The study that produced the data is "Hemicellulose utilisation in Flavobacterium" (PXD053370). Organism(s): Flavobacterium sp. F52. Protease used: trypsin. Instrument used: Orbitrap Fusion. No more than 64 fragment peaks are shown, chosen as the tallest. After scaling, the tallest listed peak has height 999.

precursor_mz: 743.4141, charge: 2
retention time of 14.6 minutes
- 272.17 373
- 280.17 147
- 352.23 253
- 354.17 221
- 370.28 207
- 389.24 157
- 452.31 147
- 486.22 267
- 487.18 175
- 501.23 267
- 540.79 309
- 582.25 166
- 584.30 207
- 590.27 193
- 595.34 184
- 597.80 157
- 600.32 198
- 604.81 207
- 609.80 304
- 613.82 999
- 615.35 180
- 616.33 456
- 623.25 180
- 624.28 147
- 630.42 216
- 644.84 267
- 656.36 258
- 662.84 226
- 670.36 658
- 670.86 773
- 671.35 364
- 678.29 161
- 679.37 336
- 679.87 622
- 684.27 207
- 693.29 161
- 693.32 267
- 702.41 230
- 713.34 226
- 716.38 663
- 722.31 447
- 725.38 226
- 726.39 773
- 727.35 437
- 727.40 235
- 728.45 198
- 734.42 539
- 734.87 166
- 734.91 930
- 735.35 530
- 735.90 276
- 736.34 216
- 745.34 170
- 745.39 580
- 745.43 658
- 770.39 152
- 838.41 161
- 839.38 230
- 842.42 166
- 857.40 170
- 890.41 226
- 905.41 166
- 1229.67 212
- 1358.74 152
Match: KQIQENDKLELK (prob. 99%)
PTMs: none; Calculated monoisotopic mass: 1484.8199 Da; Explained intensity: 32%; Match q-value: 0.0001; Observed mass: 1484.814 Da
Fragment assignments:
- 272.17 373 [none]
- 280.17 147 [none]
- 352.23 253 [b3-H2O]
- 354.17 221 [none]
- 370.28 207 [none]
- 389.24 157 [y3]
- 452.31 147 [none]
- 486.22 267 [none]
- 487.18 175 [int(QEND)]
- 501.23 267 [none]
- 540.79 309 [b9-NH3^2]
- 582.25 166 [none]
- 584.30 207 [none]
- 590.27 193 [none]
- 595.34 184 [none]
- 597.80 157 [none]
- 600.32 198 [none]
- 604.81 207 [b10-H2O^2]
- 609.80 304 [none]
- 613.82 999 [b10^2]
- 615.35 180 [y10^2]
- 616.33 456 [none]
- 623.25 180 [none]
- 624.28 147 [none]
- 630.42 216 [y5]
- 644.84 267 [none]
- 656.36 258 [none]
- 662.84 226 [none]
- 670.36 658 [b11^2]
- 670.86 773 [y11-NH3^2]
- 671.35 364 [none]
- 678.29 161 [none]
- 679.37 336 [y11^2]
- 679.87 622 [none]
- 684.27 207 [none]
- 693.29 161 [none]
- 693.32 267 [none]
- 702.41 230 [none]
- 713.34 226 [none]
- 716.38 663 [none]
- 722.31 447 [none]
- 725.38 226 [none]
- 726.39 773 [none]
- 727.35 437 [none]
- 727.40 235 [none]
- 728.45 198 [none]
- 734.42 539 [parent-H2O^2]
- 734.87 166 [none]
- 734.91 930 [parent-NH3^2]
- 735.35 530 [none]
- 735.90 276 [none]
- 736.34 216 [none]
- 745.34 170 [none]
- 745.39 580 [none]
- 745.43 658 [none]
- 770.39 152 [none]
- 838.41 161 [b7-H2O]
- 839.38 230 [b7-NH3]
- 842.42 166 [none]
- 857.40 170 [none]
- 890.41 226 [none]
- 905.41 166 [none]
- 1229.67 212 [y10]
- 1358.74 152 [none]